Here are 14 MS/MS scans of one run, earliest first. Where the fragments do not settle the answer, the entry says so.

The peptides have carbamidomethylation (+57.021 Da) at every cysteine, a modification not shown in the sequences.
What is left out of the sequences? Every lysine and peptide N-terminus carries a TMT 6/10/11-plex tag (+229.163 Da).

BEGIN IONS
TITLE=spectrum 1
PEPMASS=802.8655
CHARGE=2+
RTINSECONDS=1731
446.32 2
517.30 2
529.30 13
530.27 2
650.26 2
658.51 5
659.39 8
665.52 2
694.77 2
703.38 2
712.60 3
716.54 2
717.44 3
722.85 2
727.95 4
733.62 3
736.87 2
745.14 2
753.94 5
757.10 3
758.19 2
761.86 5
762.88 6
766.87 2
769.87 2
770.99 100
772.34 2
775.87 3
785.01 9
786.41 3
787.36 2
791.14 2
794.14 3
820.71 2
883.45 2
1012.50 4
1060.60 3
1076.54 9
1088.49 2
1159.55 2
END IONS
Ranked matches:
#1 SEAGPM[Oxidation]EEPRPC 0.70
#2 SEAGP[Oxidation]MEEPRPC 0.10
Same sequence; the site is what is uncertain.
Assignments under the best match: 529.30 = y4 | 658.51 = y5 | 1076.54 = b8 | 794.14 = prec-H2O(2+) | 530.27 = y4 isotope

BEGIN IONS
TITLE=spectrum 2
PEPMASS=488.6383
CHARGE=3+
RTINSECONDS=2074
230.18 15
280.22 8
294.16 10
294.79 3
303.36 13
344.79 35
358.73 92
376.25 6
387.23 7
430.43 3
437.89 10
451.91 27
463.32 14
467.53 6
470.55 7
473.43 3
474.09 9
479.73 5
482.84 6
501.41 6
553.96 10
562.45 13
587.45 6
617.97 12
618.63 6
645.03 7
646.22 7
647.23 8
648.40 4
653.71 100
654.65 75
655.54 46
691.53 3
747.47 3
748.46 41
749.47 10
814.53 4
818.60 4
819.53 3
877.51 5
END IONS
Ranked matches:
#1 KQ[Deamidated]GEVSK 0.99
Cleavages seen: 6 of 6; Protein: Core histone macro-H2A.1 (Macroh2a1, Q9QZQ8)
Assignments: 376.25 = y1 | 463.32 = y2 | 562.45 = y3 | 691.53 = y4 | 748.46 = y5 | 877.51 = y6 | 587.45 = b1 | 294.16 = b1(2+) | 358.73 = b2(2+) | 387.23 = b3(2+) | 451.91 = b4(2+) | 501.41 = b5(2+) | 482.84 = prec-H2O(3+) | 749.47 = y5 isotope

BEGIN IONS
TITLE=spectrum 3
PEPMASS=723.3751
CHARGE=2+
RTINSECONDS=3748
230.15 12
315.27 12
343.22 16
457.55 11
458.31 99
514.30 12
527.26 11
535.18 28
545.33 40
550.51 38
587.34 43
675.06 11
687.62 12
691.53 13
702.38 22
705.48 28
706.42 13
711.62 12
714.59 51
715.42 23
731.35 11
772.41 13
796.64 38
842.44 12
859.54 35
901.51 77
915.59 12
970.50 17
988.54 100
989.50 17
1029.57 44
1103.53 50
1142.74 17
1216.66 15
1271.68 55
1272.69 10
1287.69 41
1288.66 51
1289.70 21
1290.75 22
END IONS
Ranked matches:
#1 LDEQGEQLER 0.99
Cleavages seen: 9 of 9; Protein: Synaptosomal-associated protein 25 (Snap25, P60879)
Assignments: 545.33 = y4 | 731.35 = y6 | 859.54 = y7 | 988.54 = y8 | 1103.53 = y9 | 343.22 = b1 | 458.31 = b2 | 587.34 = b3 | 715.42 = b4 | 772.41 = b5 | 901.51 = b6 | 1029.57 = b7 | 1142.74 = b8 | 1271.68 = b9 | 527.26 = y4-H2O | 842.44 = y7-NH3 | 970.50 = y8-H2O | 315.27 = a1 | 714.59 = prec-H2O(2+) | 989.50 = y8 isotope | 1272.69 = b9 isotope

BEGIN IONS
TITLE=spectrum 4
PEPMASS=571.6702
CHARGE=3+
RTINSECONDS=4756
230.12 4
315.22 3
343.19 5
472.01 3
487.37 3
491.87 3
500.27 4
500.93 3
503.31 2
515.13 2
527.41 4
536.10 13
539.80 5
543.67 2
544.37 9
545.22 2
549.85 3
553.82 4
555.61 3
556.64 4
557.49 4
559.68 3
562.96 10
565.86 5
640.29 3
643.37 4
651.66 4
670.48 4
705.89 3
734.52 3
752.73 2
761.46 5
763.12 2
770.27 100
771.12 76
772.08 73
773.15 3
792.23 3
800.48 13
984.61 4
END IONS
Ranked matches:
#1 TRP[Oxidation]TVAAGAVGLAQR 0.45
Assignments: 544.37 = y5 | 643.37 = y6 | 557.49 = y12(2+) | 800.48 = b5 | 472.01 = b7(2+) | 500.27 = b8(2+) | 536.10 = b9(2+) | 670.48 = b12(2+) | 705.89 = b13(2+) | 770.27 = b14(2+) | 545.22 = y5 isotope

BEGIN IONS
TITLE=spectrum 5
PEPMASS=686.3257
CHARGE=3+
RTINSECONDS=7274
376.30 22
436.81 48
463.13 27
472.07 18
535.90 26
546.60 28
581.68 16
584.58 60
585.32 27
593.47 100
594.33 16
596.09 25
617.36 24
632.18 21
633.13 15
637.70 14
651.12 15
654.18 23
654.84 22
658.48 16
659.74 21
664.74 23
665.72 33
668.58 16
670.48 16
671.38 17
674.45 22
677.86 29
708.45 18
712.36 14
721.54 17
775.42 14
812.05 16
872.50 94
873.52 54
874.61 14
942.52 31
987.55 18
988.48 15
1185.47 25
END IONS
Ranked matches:
#1 W[Trp->Kynurenin]CQSM[Oxidation]QDPSASLLER 0.85
Cleavages seen: 6 of 14; Protein: Peroxisomal carnitine O-octanoyltransferase (Crot, Q9DC50)
Assignments: 617.36 = y5 | 775.42 = y7 | 872.50 = y8 | 436.81 = y8(2+) | 987.55 = y9 | 632.18 = y11(2+) | 708.45 = b3 | 535.90 = b6(2+) | 1185.47 = b7 | 593.47 = b7(2+) | 670.48 = y6-H2O | 671.38 = y6-NH3 | 584.58 = b7-H2O(2+) | 812.05 = b12-H2O(2+) | 873.52 = y8 isotope

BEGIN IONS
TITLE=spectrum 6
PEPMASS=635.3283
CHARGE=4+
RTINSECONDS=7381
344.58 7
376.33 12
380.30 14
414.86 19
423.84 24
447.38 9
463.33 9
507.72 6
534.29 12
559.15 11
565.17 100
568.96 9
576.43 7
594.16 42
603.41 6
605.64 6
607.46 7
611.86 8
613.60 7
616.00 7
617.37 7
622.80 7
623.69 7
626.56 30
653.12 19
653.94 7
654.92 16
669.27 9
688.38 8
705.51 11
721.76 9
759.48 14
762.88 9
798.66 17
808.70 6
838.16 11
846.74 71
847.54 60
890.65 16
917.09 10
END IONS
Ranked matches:
#1 W[Trp->Kynurenin]NPGASPADTGDVNVHSGIIAAR 0.85
Cleavages seen: 11 of 22; Protein: Glycogen debranching enzyme (Agl, F8VPN4)
Assignments: 568.96 = y11(2+) | 626.56 = y12(2+) | 654.92 = y13(2+) | 705.51 = y14(2+) | 762.88 = y15(2+) | 798.66 = y16(2+) | 565.17 = y17(3+) | 890.65 = y18(2+) | 594.16 = y18(3+) | 534.29 = b2 | 688.38 = b4 | 759.48 = b5 | 808.70 = b14(2+) | 617.37 = y12-H2O(2+) | 838.16 = y17-H2O(2+) | 603.41 = a3 | 669.27 = y21(3+) or y7-H2O | 846.74 = b6 or y17(2+)

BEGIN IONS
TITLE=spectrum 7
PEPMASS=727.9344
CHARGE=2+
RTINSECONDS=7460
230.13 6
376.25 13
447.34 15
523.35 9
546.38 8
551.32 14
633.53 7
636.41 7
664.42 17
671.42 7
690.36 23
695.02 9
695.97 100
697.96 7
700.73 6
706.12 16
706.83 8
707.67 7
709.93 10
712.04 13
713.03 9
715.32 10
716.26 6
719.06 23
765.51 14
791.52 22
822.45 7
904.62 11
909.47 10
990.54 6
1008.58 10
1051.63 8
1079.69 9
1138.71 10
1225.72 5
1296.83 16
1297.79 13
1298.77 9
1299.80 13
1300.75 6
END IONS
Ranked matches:
#1 SSFLTGSVAK 0.99
Cleavages seen: 9 of 9; Protein: BMP-binding endothelial regulator protein (Bmper, Q8CJ69)
Assignments: 447.34 = y2 | 546.38 = y3 | 633.53 = y4 | 690.36 = y5 | 791.52 = y6 | 904.62 = y7 | 1051.63 = y8 | 1138.71 = y9 | 551.32 = b3 | 664.42 = b4 | 765.51 = b5 | 822.45 = b6 | 909.47 = b7 | 1008.58 = b8 | 1079.69 = b9 | 990.54 = b8-H2O | 523.35 = a3 | 636.41 = a4 | 376.25 = y1 or a2 | 719.06 = prec-H2O(2+)

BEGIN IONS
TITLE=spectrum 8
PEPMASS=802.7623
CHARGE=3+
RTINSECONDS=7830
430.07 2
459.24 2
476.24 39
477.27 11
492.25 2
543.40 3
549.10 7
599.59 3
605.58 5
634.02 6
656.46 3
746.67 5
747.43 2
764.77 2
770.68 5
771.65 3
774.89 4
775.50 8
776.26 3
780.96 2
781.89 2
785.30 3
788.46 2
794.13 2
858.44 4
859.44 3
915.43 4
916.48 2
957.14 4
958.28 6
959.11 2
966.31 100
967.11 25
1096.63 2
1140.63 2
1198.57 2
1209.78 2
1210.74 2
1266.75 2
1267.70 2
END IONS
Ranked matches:
#1 RGLP[Oxidation]GALGEIGPQGPP[Oxidation]GDPGFR 0.35
Assignments: 476.24 = y4 | 858.44 = y8 | 915.43 = y9 | 1140.63 = y11 | 1096.63 = b9 | 1209.78 = b10 | 1266.75 = b11 | 634.02 = b11(2+) | 746.67 = b13(2+) | 774.89 = b14(2+) | 966.31 = b18(2+) | 957.14 = b18-H2O(2+) | 477.27 = y4 isotope | 859.44 = y8 isotope | 916.48 = y9 isotope | 1210.74 = b10 isotope

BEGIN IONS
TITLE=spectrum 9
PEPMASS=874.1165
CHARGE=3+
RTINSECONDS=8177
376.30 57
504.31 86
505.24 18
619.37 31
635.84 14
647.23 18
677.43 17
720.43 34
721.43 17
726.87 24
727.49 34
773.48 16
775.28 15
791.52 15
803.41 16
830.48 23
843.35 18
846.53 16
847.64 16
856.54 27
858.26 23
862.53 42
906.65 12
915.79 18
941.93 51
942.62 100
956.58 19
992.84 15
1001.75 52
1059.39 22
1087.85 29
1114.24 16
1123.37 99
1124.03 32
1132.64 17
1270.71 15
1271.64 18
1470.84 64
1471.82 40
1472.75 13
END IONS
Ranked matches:
#1 ENQELLDQATVEETATN[Deamidated]GAK 0.98
Cleavages seen: 11 of 19; Protein: Lipopolysaccharide-responsive and beige-like anchor protein (Lrba, Q9ESE1)
Assignments: 376.30 = y1 | 504.31 = y3 | 619.37 = y4 | 720.43 = y5 | 791.52 = y6 | 775.28 = y13(2+) | 843.35 = b5 | 956.58 = b6 | 1270.71 = b9 | 635.84 = b9(2+) | 1470.84 = b11 | 915.79 = b14(2+) | 1001.75 = b16(2+) | 1059.39 = b17(2+) | 1087.85 = b18(2+) | 1123.37 = b19(2+) | 773.48 = y6-H2O | 1132.64 = y9-H2O | 677.43 = b10-H2O(2+) | 726.87 = b11-H2O(2+) | 906.65 = b14-H2O(2+) | 941.93 = b15-H2O(2+) | 1114.24 = b19-H2O(2+) | 505.24 = y3 isotope | 721.43 = y5 isotope | 1471.82 = b11 isotope

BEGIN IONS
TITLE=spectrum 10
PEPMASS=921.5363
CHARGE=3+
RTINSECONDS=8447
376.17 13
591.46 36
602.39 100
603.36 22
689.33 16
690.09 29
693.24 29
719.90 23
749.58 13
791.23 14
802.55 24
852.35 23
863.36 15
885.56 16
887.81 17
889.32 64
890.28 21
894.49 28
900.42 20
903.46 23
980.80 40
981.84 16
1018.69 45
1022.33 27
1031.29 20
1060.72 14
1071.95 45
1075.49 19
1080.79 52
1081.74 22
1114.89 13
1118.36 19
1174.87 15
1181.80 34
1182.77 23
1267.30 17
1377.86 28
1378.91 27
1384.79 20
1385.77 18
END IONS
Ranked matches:
#1 KPEATPVPVPEVQETVPEK isolated at M+1 0.90
Cleavages seen: 8 of 18; Protein: Titin (Ttn, A2ASS6)
Assignments: 376.17 = y1 | 602.39 = y3 | 802.55 = y5 | 1384.79 = y10 | 693.24 = y10(2+) | 791.23 = y12(2+) | 889.32 = y14(2+) | 1181.80 = b7 | 591.46 = b7(2+) | 1377.86 = b9 | 689.33 = b9(2+) | 852.35 = b12(2+) | 980.80 = b14(2+) | 1031.29 = b15(2+) | 1080.79 = b16(2+) | 1022.33 = b15-H2O(2+) | 603.36 = y3 isotope | 1182.77 = b7 isotope | 1378.91 = b9 isotope | 1385.77 = y10 isotope

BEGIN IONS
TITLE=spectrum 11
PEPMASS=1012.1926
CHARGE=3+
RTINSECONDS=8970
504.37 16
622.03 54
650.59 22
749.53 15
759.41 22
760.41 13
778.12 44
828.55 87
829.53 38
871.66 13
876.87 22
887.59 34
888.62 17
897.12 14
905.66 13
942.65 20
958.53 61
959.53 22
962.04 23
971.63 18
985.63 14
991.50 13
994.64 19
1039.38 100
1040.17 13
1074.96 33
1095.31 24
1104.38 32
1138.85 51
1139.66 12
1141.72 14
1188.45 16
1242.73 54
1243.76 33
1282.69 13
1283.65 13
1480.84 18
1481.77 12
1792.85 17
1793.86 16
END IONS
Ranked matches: no confident match

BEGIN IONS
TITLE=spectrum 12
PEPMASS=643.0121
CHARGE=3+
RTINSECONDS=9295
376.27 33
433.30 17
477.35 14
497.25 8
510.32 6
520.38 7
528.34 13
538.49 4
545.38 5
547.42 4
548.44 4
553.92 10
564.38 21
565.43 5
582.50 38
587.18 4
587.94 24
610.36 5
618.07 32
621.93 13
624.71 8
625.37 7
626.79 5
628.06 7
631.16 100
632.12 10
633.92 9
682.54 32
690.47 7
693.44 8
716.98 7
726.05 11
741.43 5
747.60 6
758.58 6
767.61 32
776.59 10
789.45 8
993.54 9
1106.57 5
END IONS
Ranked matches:
#1 EW[Dioxidation]LVGM[Oxidation]LGAESTK 0.75
Assignments: 376.27 = y1 | 477.35 = y2 | 564.38 = y3 | 693.44 = y4 | 690.47 = b3 | 789.45 = b4 | 993.54 = b6 | 497.25 = b6(2+) | 1106.57 = b7 | 553.92 = b7(2+) | 582.50 = b8(2+) | 618.07 = b9(2+) | 682.54 = b10(2+) | 726.05 = b11(2+) | 776.59 = b12(2+) | 547.42 = y3-NH3 | 610.36 = y10-H2O(2+) | 716.98 = b11-H2O(2+) | 767.61 = b12-H2O(2+) | 565.43 = y3 isotope

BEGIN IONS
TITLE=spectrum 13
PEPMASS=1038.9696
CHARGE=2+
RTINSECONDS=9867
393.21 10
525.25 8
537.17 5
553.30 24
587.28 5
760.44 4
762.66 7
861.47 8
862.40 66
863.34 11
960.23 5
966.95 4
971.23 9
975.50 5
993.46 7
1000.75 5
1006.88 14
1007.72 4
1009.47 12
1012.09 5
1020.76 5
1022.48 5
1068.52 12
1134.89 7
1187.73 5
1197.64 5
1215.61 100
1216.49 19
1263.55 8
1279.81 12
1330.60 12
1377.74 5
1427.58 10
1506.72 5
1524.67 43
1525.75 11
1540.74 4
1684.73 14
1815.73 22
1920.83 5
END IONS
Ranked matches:
#1 YCPPDFPSALYCDSR 0.99
Cleavages seen: 9 of 14; Protein: Prolargin (Prelp, Q9JK53)
Assignments: 537.17 = y4 | 1068.52 = y9 | 1215.61 = y10 | 1330.60 = y11 | 1427.58 = y12 | 1524.67 = y13 | 1684.73 = y14 | 393.21 = b1 | 553.30 = b2 | 862.40 = b5 | 1009.47 = b6 | 1377.74 = b10 | 1540.74 = b11 | 1815.73 = b13 | 1197.64 = y10-H2O | 1506.72 = y13-H2O | 525.25 = a2 | 863.34 = b5 isotope | 1216.49 = y10 isotope | 1525.75 = y13 isotope

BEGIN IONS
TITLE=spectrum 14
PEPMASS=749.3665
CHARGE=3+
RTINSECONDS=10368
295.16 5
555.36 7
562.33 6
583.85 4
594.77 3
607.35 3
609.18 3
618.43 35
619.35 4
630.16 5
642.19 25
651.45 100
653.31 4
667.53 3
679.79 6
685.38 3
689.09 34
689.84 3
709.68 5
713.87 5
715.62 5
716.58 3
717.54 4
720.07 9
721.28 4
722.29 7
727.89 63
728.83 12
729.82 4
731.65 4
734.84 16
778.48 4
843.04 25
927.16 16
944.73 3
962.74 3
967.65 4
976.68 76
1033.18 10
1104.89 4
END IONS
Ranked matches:
#1 IEDM[Oxidation]AMMTHLHEPAVLY 0.65
#2 IEDMAMM[Oxidation]THLHEPAVLY 0.20
#3 IEDMAM[Oxidation]MTHLHEPAVLY 0.15
Same sequence; the site is what is uncertain.
Assignments under the best match: 295.16 = y2 | 562.33 = y5 | 653.31 = b9(2+) | 778.48 = b11(2+) | 843.04 = b12(2+) | 927.16 = b14(2+) | 618.43 = b14(3+) | 976.68 = b15(2+) | 651.45 = b15(3+) | 1033.18 = b16(2+) | 689.09 = b16(3+)

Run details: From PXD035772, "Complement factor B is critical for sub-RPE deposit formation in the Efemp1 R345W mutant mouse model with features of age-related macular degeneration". This one is from Mus musculus. enzyme=trypsin. Instrument and fragmentation method: Orbitrap Fusion Lumos, CID. Low-resolution MS/MS; allow 0.5 m/z on fragment masses.